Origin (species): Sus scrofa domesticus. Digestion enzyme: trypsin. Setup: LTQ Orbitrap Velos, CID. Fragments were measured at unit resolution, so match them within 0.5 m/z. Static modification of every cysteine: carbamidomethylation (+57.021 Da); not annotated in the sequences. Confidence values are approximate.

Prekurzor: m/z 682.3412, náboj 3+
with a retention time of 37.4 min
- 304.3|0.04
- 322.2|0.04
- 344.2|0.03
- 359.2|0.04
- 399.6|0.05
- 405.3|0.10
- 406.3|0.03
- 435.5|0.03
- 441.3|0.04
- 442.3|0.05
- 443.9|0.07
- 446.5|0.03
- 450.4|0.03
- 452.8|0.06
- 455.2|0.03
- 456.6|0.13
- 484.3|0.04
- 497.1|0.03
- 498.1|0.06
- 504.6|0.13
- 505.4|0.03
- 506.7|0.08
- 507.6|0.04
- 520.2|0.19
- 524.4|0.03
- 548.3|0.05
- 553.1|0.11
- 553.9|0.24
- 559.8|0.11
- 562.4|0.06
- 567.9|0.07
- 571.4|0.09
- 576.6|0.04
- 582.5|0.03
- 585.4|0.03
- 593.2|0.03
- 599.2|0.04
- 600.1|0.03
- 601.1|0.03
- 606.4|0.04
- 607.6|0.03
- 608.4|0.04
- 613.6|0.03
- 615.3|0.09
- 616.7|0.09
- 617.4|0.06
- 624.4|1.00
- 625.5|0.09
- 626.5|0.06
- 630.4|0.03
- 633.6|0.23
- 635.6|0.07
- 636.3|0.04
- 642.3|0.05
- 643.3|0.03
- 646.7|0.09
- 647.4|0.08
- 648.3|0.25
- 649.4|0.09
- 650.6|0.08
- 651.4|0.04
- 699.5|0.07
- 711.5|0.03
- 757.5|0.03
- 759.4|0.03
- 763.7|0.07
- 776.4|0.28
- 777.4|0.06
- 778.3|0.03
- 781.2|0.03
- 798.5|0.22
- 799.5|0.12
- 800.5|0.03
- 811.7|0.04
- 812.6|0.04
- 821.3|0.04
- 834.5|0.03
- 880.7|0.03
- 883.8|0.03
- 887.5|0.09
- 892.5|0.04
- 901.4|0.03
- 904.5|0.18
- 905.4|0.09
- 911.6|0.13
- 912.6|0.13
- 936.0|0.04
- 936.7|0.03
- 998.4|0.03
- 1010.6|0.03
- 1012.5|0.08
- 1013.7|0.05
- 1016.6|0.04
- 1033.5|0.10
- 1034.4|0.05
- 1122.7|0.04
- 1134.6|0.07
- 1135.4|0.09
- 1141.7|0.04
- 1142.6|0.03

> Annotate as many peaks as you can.
304.3 y2 +ER, 405.3 y3 +T, 520.2 y4 +D, 648.3 y5 +Q, 776.4 y6 +Q, 904.5 y7 +Q, 1033.5 y8 +E, 1134.6 y9 +T, 624.4 y10++ +I, 798.5 b7, 911.6 b8 +I, 456.6 b8++, 1012.5 b9 +T, 506.7 b9++, 1141.7 b10 +E, 630.4 y5-H2O, 615.3 y10-H2O++, 571.4 b10++ or a5, 406.3 y3 isotope, 649.4 y5 isotope, 777.4 y6 isotope, 799.5 b7 isotope, 905.4 y7 isotope, 1013.7 b9 isotope, 1034.4 y8 isotope, 1142.6 b10 isotope

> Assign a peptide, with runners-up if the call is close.
LRESLAQITEQQQDTER, very likely, 90%

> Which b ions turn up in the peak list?
b7, b8, b9 and b10.

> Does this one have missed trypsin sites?
Missed cleavages: 1; C-terminal to R2.